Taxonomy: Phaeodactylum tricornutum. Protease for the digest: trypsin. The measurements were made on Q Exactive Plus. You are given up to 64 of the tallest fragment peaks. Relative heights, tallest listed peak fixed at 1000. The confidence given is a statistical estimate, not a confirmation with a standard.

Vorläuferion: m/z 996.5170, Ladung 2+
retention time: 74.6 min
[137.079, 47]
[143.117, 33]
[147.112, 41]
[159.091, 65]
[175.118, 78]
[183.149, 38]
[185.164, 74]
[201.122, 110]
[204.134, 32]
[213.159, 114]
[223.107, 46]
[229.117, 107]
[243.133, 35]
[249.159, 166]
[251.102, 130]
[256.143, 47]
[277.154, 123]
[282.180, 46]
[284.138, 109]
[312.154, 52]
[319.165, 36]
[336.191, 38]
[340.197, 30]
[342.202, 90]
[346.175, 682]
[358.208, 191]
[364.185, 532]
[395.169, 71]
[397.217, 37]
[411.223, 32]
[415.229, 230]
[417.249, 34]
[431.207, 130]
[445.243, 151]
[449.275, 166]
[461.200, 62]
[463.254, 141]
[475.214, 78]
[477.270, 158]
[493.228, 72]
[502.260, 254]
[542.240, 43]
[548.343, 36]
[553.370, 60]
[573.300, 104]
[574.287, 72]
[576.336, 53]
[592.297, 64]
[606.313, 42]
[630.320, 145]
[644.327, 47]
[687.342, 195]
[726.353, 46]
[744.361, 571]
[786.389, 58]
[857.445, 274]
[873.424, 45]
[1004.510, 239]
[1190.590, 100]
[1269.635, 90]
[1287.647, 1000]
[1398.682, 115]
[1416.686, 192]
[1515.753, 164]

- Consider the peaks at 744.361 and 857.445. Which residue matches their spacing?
  The step is 113.084; leucine or isoleucine (L/I) has residue mass 113.084 and matches it.

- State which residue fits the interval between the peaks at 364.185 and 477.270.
  A gap of 113.085 fits leucine or isoleucine (L/I), residue mass 113.084.

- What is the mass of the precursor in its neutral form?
  1991.019 Da, which is the difference m/z − 1.00728 multiplied by 2.

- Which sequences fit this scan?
  LSYIVEPWFLGGGASGPGGK
Match confidence: almost certain

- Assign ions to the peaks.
  147.112 (y1); 159.091 (immonium W); 185.164 (int(IV-CO)); 201.122 (b2); 204.134 (y2); 213.159 (int(IV)); 223.107 (int(SY-CO)); 229.117 (int(VE)); 249.159 (int(YI-CO)); 251.102 (int(SY)); 256.143 (int(PW-CO)); 277.154 (int(YI)); 284.138 (int(PW)); 336.191 (a3); 340.197 (y4-H2O); 342.202 (int(IVE)); 346.175 (b3-H2O); 358.208 (y4); 364.185 (b3); 415.229 (y5); 431.207 (int(PWF)); 449.275 (a4); 463.254 (int(SYIV)); 477.270 (b4); 502.260 (y6); 548.343 (a5); 573.300 (y7); 576.336 (b5); 630.320 (y8); 644.327 (y14++); 687.342 (y9); 726.353 (y10-H2O); 744.361 (y10); 857.445 (y11); 1004.510 (y12); 1190.590 (y13); 1269.635 (y14-H2O); 1287.647 (y14); 1398.682 (y15-H2O); 1416.686 (y15); 1515.753 (y16)

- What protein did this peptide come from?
  Gfo/Idh/MocA-like oxidoreductase N-terminal domain-containing protein (PHATRDRAFT_44510, B7FUC9), residues 115 to 134.